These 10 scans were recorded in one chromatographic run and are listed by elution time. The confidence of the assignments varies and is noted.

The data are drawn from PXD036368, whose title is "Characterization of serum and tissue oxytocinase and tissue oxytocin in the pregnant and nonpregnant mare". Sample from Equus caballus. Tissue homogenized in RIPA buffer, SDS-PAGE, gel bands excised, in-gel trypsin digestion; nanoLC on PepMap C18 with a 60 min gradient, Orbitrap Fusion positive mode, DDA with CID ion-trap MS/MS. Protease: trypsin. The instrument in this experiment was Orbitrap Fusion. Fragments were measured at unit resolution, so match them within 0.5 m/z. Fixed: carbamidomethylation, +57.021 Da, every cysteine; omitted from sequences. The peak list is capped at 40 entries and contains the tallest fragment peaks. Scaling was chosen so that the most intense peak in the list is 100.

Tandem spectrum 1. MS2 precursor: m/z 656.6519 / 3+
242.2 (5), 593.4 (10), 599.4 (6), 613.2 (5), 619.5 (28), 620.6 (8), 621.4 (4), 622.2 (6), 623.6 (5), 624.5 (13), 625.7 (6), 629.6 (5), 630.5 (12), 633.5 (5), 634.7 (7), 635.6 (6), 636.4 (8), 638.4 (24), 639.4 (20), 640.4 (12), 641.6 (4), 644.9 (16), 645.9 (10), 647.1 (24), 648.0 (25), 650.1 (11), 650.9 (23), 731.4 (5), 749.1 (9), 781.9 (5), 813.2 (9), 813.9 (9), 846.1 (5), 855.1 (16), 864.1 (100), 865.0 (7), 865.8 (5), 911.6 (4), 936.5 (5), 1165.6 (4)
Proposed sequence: LKTEGSDLCDKVSEMQK (99%)
PTMs: only the fixed ones | Molecular formula: C80H138N22O31S2 | Intensity explained: 47% | Observed mass: 1966.934 Da
Annotated peaks: b2 (242.2); b6-17 (599.4); y10^2+ (619.5); y5 (622.2); b11^2+ (624.5); prec-18^3+ (650.9); b7 (731.4); y13^2+ (749.1); b14^2+ (781.9); y14^2+ (813.2); y15-18^2+ (855.1); y15^2+ (864.1); b16^2+ (911.6)

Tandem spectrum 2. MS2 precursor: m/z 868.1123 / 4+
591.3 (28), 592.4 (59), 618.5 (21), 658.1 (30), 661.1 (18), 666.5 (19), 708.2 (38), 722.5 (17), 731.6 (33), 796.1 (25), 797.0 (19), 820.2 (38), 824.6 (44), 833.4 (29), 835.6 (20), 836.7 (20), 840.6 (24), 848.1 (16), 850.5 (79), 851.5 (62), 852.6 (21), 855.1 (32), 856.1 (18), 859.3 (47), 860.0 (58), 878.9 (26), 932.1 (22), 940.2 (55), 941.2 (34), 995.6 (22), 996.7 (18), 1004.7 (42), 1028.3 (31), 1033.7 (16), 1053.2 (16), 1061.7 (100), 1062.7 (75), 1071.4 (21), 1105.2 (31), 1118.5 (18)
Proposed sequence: ASTLDRNSCDDINECEQFGVCPQNCHNTK (90%)
PTMs: only the fixed ones | Molecular formula: C136H213N45O54S4 | Intensity explained: 23% | Observed mass: 3468.420 Da
Annotated peaks: b11^2+ (618.5); y17^3+ (708.2); y14^2+ (860.0); y15^2+ (940.2); y16^2+ or b17^2+ (1004.7); y17^2+ (1061.7)

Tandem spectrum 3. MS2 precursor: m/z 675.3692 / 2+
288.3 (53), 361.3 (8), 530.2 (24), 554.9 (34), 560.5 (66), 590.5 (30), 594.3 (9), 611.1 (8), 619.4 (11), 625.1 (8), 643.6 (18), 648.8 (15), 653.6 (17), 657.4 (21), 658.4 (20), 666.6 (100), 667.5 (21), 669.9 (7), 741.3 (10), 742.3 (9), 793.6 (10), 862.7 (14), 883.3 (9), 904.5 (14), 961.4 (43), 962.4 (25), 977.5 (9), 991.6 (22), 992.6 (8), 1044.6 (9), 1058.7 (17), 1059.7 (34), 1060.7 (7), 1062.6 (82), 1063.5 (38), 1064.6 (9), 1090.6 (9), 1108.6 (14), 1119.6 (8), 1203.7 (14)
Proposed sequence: TEKENEFVLIK (99%)
PTMs: none | Molecular formula: C61H100N14O20 | Intensity explained: 30% | Observed mass: 1348.724 Da
Annotated peaks: y9^2+ (560.5); y5 (619.4); y10^2+ (625.1); prec-18^2+ (666.6); y7 (862.7); b8 (977.5); y8 (991.6); y8 isotope (992.6); b9 (1090.6); y9 (1119.6); b10 (1203.7)

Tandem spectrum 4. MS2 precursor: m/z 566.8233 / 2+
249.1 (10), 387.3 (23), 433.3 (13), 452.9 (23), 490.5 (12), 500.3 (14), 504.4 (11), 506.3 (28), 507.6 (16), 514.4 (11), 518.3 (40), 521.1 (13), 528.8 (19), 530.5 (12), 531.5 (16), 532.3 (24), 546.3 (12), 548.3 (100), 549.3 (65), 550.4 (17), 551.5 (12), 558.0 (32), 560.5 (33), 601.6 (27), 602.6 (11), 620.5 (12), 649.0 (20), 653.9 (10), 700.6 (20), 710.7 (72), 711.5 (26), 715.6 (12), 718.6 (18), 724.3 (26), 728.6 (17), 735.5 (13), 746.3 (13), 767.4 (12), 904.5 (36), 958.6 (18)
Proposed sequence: DLGM[Oxidation]VTILVR (99%)
PTMs: oxidation on M4 | Molecular formula: C49H89N13O15S | Intensity explained: 28% | Observed mass: 1131.632 Da
Annotated peaks: y3 (387.3); b4 (433.3); y8^2+ (452.9); y4 (500.3); b5 (532.3); prec-18^2+ (558.0); y5 (601.6); y5 isotope (602.6); y6 (700.6); b7 (746.3); y8 (904.5); b9 (958.6)

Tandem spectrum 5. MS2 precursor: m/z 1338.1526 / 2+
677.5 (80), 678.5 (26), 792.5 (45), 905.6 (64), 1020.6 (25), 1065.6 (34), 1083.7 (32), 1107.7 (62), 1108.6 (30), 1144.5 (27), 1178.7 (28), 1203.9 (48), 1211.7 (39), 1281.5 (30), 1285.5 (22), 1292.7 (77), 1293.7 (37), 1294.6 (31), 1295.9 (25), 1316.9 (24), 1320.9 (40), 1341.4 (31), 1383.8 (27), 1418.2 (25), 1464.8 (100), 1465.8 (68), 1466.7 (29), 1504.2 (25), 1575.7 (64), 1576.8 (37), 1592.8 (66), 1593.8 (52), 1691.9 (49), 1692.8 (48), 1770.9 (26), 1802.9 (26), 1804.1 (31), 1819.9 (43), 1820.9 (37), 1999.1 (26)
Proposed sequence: IGVGGGAASSVQVQGDNASDLDFGAVQR (90%)
PTMs: none | Molecular formula: C111H179N35O42 | Intensity explained: 77% | Observed mass: 2674.291 Da
Annotated peaks: y6 (677.5); y6 isotope (678.5); y7 (792.5); y8 (905.6); y9 (1020.6); b13-18 (1065.6); b13 (1083.7); y10 (1107.7); y10 isotope (1108.6); y11 (1178.7); y25^2+ (1203.9); b14 (1211.7); y27^2+ (1281.5); y12 (1292.7); y12 isotope (1293.7); b16 (1383.8); y14 (1464.8); y14 isotope (1465.8); y15 (1592.8); y15 isotope (1593.8); y16 (1691.9); y16 isotope (1692.8); b20 (1770.9); y17-17 (1802.9); y17-17 isotope (1804.1); y17 (1819.9); y17 isotope (1820.9); b22 (1999.1)

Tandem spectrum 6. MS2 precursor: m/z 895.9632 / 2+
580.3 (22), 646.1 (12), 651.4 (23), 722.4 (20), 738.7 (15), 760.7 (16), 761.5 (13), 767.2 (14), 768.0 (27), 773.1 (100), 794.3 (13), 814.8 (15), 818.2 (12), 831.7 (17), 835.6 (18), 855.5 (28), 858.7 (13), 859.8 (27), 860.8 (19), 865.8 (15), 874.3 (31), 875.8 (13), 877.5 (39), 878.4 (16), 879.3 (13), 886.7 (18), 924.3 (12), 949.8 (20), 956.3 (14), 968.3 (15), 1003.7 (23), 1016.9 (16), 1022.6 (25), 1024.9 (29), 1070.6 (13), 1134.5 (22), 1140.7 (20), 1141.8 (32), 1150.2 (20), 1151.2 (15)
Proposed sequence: M[Oxidation]VPVSVQQALAAYNQR (90%)
PTMs: oxidation on M1 | Molecular formula: C77H127N23O24S | Intensity explained: 24% | Observed mass: 1789.912 Da
Annotated peaks: y4 (580.3); y5 (651.4); y6 (722.4); y14^2+ (773.1); y7 (835.6); b11 (1140.7)

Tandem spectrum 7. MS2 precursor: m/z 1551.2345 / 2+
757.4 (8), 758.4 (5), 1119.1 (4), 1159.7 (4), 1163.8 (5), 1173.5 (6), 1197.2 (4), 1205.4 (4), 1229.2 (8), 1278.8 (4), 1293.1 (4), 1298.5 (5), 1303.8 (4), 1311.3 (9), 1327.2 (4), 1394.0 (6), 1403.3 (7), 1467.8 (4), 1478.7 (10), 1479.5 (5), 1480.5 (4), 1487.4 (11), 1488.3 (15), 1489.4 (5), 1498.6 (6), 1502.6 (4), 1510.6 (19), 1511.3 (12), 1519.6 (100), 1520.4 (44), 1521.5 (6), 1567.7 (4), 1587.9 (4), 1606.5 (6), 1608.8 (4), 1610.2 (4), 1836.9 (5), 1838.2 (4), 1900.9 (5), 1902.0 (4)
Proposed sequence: APEALFQPSFLGM[Oxidation]ESSGIHETTFNSIM[Oxidation]K (60%)
Observed mass: 3100.454 Da
Annotated peaks: b7 (757.4); b7 isotope (758.4); y14 (1567.7); y17 (1900.9); y17 isotope (1902.0)

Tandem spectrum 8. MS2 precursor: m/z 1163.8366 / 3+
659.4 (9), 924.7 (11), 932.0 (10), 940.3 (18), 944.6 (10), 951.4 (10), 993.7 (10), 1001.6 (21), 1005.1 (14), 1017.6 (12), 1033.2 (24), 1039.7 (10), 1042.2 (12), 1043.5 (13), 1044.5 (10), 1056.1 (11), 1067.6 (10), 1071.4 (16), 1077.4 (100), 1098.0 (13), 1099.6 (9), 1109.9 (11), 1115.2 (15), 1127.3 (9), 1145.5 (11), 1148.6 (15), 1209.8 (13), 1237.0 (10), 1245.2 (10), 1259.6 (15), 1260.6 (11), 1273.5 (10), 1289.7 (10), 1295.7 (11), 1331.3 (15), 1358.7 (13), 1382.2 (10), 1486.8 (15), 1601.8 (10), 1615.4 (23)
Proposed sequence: LFPDSLDQTDM[Oxidation]HGDSEYNIM[Oxidation]FGPDICGPGTK (60%)
Observed mass: 3488.488 Da
Annotated peaks: y9 (944.6); y17^2+ (951.4); y10 (1001.6); b9 (1017.6); y29^3+ (1077.4); b19^2+ (1098.0); y11 (1148.6); y22^2+ (1237.0); b21^2+ (1245.2); b22^2+ (1273.5); y12 (1295.7); y29^2+ (1615.4)

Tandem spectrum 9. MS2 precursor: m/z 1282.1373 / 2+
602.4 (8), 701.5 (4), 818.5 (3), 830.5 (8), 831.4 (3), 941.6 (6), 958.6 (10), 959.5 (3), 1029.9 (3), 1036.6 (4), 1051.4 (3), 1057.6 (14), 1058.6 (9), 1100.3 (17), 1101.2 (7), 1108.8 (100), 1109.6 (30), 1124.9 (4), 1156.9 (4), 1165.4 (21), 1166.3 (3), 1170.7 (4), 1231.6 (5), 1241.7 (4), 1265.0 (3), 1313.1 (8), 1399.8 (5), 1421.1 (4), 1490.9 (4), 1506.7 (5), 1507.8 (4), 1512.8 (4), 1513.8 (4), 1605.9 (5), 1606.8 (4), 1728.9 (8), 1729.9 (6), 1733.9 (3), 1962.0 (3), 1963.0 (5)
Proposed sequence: AYIPNFESENNNIVQEVNLDLK (90%)
PTMs: none | Molecular formula: C113H175N29O39 | Intensity explained: 68% | Observed mass: 2562.260 Da
Annotated peaks: y5 (602.4); y6 (701.5); b7-17 (818.5); y7 (830.5); y7 isotope (831.4); y8-17 (941.6); y8 (958.6); y8 isotope (959.5); y9 (1057.6); y9 isotope (1058.6); y19^2+ (1108.8); y20^2+ or b10 (1165.4); y10 (1170.7); b13 (1506.7); b13 isotope (1507.8); y13 (1512.8); y13 isotope (1513.8); b14 (1605.9); b14 isotope (1606.8); y15 (1728.9); y15 isotope (1729.9); b15 (1733.9); b17 (1962.0)

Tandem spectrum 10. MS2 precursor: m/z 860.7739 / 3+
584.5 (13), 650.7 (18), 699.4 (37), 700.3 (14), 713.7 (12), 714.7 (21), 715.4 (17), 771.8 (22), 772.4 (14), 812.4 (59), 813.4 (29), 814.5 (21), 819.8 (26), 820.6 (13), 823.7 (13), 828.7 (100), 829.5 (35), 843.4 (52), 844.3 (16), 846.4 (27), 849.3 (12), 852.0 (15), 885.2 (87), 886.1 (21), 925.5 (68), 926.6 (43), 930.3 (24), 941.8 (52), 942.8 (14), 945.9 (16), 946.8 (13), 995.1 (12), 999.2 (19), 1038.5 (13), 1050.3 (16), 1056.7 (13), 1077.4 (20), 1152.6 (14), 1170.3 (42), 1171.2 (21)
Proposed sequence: IKDAFDRNPELENLLLDDFFR (99%)
PTMs: none | Molecular formula: C117H178N30O36 | Intensity explained: 65% | Observed mass: 2579.300 Da
Annotated peaks: b11^2+ (650.7); y5 (699.4); y5 isotope (700.3); b12^2+ (714.7); b13^2+ (771.8); y6 (812.4); y6 isotope (813.4); b14^2+ (828.7); b7 (846.4); b15^2+ (885.2); y7 (925.5); y7 isotope (926.6); b16^2+ (941.8); y15^2+ (945.9); b17^2+ (999.2); y8 (1038.5); b18^2+ (1056.7); y17^2+ (1077.4); y9 (1152.6); y19^2+ (1170.3)